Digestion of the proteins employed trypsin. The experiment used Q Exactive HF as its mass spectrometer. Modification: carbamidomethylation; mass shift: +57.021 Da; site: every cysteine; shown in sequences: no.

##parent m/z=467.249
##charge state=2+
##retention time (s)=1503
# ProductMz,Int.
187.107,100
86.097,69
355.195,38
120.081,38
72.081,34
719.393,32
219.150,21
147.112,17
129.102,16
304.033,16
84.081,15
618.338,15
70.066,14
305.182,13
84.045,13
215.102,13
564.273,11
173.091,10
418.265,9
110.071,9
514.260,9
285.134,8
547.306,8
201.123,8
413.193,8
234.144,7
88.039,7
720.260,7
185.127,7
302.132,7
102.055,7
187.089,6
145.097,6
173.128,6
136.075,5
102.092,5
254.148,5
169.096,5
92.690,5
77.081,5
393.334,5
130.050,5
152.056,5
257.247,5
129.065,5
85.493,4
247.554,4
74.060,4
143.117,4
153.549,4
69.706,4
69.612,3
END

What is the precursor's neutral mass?
Subtract 1.00728 from the m/z and multiply the result by 2: 932.483 Da.

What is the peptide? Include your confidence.
* DVTAELASK, 99%

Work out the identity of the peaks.
187.11: a2
86.10: Imm-L/I
72.08: Imm-V
719.39: y7
147.11: y1
129.10: y1-H2O
84.08: Imm-K-NH3
618.34: y6
305.18: y3
84.05: Imm-E-H2O
215.10: b2
173.09: int TA
418.27: y4
547.31: y5
201.12: y4-NH3 2+
234.14: y2
88.04: a1
185.13: int LA
302.13: int TAE
102.06: Imm-E
145.10: int TA-CO
74.06: Imm-T

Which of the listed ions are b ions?
b2.

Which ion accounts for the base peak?
The signal at m/z 187.107 corresponds to a2, namely the first 2 residues (DV), charge 1+, minus CO.